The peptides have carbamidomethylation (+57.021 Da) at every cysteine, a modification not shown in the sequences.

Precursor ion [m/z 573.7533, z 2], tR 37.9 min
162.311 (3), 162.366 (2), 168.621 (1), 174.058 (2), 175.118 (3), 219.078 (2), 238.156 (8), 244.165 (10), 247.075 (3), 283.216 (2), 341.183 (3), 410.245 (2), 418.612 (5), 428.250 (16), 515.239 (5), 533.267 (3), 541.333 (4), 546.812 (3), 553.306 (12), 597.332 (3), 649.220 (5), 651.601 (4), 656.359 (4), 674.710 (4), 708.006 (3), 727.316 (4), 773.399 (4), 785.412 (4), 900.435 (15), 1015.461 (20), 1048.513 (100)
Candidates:
* MDDEDIPSPK	0.99
Modifications: none
Calculated monoisotopic mass: 1145.4911 Da
Mass error: +0.9 ppm
Share of listed intensity explained: 31%
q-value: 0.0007
Neutral mass: 1145.492 Da
Residues whose order the peaks leave open: P7-S8, P9-K10
What each peak is:
- a2, 219.078
- y2, 244.165
- b2, 247.075
- y4-H2O, 410.245
- y4, 428.250
- y5, 541.333
- y6, 656.359
- y7, 785.412
- y8, 900.435
- y9, 1015.461

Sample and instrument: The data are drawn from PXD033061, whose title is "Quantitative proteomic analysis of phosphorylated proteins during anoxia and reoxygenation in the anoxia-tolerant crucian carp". The sample comes from Carassius carassius. Experimental condition: material: brain; extract: phosphopeptides (TiO2 enrichment). Enzymatic digestion was performed using trypsin. Data were collected on Q Exactive.